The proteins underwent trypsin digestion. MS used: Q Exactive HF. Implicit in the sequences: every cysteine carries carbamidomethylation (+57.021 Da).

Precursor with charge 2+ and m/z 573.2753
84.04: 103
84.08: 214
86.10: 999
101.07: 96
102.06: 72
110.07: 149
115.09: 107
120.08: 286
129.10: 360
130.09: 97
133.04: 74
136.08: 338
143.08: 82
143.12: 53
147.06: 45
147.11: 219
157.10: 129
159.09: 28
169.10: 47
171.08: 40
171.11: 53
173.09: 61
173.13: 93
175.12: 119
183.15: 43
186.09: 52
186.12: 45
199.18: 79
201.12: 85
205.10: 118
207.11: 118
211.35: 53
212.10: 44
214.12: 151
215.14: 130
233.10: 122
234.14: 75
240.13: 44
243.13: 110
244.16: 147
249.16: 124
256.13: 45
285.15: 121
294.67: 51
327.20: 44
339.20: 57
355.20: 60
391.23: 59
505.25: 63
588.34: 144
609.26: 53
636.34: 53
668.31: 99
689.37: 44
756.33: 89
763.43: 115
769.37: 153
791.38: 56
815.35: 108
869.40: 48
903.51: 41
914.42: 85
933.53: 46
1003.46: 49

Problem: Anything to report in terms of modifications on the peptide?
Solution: No, none.

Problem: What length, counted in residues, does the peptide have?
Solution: Residue count: 10.

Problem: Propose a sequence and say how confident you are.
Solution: AASFTYCGLR
Match probability: 99%
Close rivals: none close

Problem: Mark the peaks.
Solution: 175.12 (y1) | 505.25 (y4) | 668.31 (y5) | 769.37 (y6) | 1003.46 (y8) | 143.08 (b2) | 212.10 (b3-H2O) | 115.09 (a2) | 86.10 (immonium L/I) | 120.08 (immonium F) | 133.04 (immonium C(cam)) | 136.08 (immonium Y)

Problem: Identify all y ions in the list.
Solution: y1, y4, y5, y6 and y8.

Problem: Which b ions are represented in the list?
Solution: b2.

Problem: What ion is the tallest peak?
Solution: m/z 86.10 corresponds to immonium L/I, i.e. the immonium ion of leucine or isoleucine.